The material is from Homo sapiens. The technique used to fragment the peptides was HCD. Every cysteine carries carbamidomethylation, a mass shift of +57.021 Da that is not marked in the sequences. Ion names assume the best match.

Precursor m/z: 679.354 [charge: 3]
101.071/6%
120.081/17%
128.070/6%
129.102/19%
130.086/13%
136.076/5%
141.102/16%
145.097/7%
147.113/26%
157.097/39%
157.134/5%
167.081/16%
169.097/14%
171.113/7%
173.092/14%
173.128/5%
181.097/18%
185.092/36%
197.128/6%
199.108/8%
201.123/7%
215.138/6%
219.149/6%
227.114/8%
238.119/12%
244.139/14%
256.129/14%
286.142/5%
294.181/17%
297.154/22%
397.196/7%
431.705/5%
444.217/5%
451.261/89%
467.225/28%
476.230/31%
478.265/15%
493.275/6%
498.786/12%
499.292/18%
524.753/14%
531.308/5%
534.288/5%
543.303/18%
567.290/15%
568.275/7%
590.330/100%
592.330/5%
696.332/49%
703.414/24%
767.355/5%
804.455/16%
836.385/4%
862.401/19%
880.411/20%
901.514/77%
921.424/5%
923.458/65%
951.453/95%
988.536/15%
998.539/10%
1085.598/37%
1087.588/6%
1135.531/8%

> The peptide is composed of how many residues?
19 residues in total.

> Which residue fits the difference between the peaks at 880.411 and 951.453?
Delta = 71.042; match: alanine (A) (residue mass 71.037).

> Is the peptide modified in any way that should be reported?
No modifications to list.

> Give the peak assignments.
Q immonium (101.071); F immonium (120.081); y(1)-H2O (129.102); y(1)-NH3 (130.086); int AP-CO (141.102); y(1) (147.113); int PS-CO (157.097); int PS-H2O (167.081); int AP (169.097); int PT-CO (171.113); int PT-H2O (181.097); int PS (185.092); int TL-H2O (197.128); int PT (199.108); int TL (215.138); b(2)-NH3 (227.114); int PSA-H2O (238.119); b(2) (244.139); int PSA (256.129); int SPT (286.142); y(2) (294.181); int PAQ (297.154); b(7) 2+ (397.196); b(8)-H2O 2+ (431.705); y(8) 2+ (451.261); b(9)-H2O 2+ (467.225); b(9) 2+ (476.230); y(4) (493.275); b(10) 2+ (524.753); y(10) 2+ (543.303); b(5) (567.290); b(11) 2+ (568.275); y(5) (590.330); b(6) (696.332); y(6) (703.414); y(7) (804.455); b(8)-H2O (862.401); b(8) (880.411); y(8) (901.514); a(9) (923.458); b(9) (951.453); y(9) (988.536); y(10) (1085.598); b(11) (1135.531)

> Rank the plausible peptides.
SRPPEEPSAPSPTLPAQFK
Conf.: secure